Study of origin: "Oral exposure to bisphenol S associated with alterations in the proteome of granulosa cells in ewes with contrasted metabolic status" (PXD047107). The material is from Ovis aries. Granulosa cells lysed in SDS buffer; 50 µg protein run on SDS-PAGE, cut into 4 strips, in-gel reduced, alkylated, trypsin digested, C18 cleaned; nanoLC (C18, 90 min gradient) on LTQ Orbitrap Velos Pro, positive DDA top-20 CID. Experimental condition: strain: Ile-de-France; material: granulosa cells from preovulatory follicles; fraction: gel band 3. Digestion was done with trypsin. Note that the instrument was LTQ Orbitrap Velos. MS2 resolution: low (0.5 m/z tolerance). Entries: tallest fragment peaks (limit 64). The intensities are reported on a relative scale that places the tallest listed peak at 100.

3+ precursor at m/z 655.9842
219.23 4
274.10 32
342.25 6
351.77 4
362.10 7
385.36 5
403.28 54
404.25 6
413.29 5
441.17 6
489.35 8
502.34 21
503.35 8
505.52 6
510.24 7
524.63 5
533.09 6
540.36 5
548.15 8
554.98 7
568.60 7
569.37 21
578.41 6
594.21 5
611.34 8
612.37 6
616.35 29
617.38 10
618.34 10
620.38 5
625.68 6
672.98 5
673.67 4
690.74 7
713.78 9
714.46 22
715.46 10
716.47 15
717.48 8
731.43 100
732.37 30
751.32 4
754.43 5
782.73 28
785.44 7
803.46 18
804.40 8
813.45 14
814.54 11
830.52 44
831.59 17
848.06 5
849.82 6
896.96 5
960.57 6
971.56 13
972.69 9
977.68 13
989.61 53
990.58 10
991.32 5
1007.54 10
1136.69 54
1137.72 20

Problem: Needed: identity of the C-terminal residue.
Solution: That is arginine (R).

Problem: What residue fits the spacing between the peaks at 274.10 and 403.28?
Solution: Difference 129.18, in line with glutamate (E) (residue mass 129.04).

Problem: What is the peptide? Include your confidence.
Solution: DPEVQFSWFVDNVEVR
Probability correct: 0.99
Next best: none close

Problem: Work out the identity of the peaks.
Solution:
  274.10 y2
  403.28 y3
  502.34 y4
  616.35 y5
  731.43 y6
  830.52 y7
  977.68 y8
  489.35 y8^2
  342.25 b3
  441.17 b4
  569.37 b5
  716.47 b6
  803.46 b7
  989.61 b8
  1136.69 b9
  618.34 b10^2
  782.73 b13^2
  385.36 y3-H2O
  714.46 y6-NH3
  960.57 y8-NH3
  785.44 b7-H2O
  971.56 b8-H2O
  404.25 y3 isotope
  503.35 y4 isotope
  617.38 y5 isotope
  715.46 y6-NH3 isotope
  717.48 b6 isotope
  732.37 y6 isotope
  804.40 b7 isotope
  831.59 y7 isotope
  972.69 b8-H2O isotope
  990.58 b8 isotope
  1137.72 b9 isotope

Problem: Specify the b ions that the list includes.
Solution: b3, b4, b5, b6, b7, b8, b9, b10 and b13.

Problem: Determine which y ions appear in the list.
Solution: y2, y3, y4, y5, y6, y7 and y8.